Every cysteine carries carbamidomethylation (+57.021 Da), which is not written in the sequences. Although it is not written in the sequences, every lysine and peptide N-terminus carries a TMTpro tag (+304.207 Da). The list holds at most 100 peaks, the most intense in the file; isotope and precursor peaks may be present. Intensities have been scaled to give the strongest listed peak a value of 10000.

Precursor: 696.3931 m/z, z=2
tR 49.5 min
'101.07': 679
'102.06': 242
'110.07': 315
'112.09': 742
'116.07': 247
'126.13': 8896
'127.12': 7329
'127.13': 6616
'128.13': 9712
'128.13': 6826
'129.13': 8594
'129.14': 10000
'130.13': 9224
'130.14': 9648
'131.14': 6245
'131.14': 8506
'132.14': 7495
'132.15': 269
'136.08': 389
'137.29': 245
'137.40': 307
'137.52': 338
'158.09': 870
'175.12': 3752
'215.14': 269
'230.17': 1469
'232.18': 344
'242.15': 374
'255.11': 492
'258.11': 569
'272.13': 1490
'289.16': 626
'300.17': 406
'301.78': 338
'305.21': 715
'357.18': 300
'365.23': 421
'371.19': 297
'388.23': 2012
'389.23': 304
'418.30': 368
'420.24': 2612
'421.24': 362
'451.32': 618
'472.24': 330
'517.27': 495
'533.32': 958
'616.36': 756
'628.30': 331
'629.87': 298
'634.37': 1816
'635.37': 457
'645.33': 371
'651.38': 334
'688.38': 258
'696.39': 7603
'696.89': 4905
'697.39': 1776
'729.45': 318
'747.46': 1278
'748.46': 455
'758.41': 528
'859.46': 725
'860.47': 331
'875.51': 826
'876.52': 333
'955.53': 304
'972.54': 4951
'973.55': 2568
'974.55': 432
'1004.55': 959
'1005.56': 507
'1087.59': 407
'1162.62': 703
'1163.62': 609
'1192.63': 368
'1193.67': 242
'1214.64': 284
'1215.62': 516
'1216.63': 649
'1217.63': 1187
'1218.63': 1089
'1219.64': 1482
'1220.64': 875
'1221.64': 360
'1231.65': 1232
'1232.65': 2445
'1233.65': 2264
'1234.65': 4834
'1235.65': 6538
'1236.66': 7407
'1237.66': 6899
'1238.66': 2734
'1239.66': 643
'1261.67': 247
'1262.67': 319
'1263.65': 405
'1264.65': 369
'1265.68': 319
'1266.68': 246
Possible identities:
  DITLQEVNR, probability 99%
Mods: only the fixed ones; Calculated mass: 1390.7741 Da; Share of listed intensity explained: 73%; Residues whose order the peaks leave open: none
Marked peaks: 175.12 y_1+ | 289.16 y_2+ | 388.23 y_3+ | 517.27 y_4+ | 645.33 y_5+ | 758.41 y_6+ | 859.46 y_7+ | 972.54 y_8+ | 420.24 b_1+ | 533.32 b_2+ | 634.37 b_3+ | 747.46 b_4+ | 875.51 b_5+ | 1004.55 b_6+ | 158.09 y_1-NH3+ | 272.13 y_2-NH3+ | 628.30 y_5-NH3+ | 371.19 y_6-NH3++ | 616.36 b_3-H2O+ | 729.45 b_4-H2O+ | 696.39 precursor++ | 357.18 QEV internal | 472.24 TLQE internal | 101.07 imm Q | 102.06 imm E | 112.09 imm R-NH3 | 305.21 intact tag | 126.13 tag reporter | 127.12 tag reporter | 127.13 tag reporter | 128.13 tag reporter | 128.13 tag reporter | 129.13 tag reporter | 129.14 tag reporter | 130.13 tag reporter | 130.14 tag reporter | 131.14 tag reporter | 131.14 tag reporter | 132.14 tag reporter | 132.15 tag reporter | 389.23 y_3+ isotope | 421.24 b_1+ isotope | 635.37 b_3+ isotope | 696.89 precursor++ isotope | 697.39 precursor++ 2nd isotope | 748.46 b_4+ isotope | 860.47 y_7+ isotope | 876.52 b_5+ isotope | 973.55 y_8+ isotope | 974.55 y_8+ 2nd isotope | 1005.56 b_6+ isotope

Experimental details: Taxon: Arabidopsis thaliana. Sample details: material: seedlings; medium: MS solid medium. Proteins were proteolysed with trypsin. Instrument used: Q Exactive HF. Fragmentation used: HCD.